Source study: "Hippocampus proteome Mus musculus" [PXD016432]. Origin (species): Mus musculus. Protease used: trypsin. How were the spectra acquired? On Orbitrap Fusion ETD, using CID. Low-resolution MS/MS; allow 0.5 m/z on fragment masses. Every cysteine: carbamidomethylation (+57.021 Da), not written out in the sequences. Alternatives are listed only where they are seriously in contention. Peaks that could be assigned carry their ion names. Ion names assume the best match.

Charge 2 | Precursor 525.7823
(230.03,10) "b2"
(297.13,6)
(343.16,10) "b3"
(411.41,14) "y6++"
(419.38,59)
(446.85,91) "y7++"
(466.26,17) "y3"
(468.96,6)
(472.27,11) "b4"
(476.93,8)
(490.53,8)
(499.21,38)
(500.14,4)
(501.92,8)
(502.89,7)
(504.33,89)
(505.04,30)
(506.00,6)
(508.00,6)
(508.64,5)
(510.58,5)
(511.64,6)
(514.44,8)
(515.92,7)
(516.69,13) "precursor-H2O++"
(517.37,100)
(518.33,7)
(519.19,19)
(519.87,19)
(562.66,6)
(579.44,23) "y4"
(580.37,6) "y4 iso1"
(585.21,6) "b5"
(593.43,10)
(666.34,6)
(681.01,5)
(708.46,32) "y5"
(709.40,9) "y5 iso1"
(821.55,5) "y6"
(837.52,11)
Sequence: (carb)-DALEIYKR
ID confidence: 80%
Observed mass: 1049.550 Da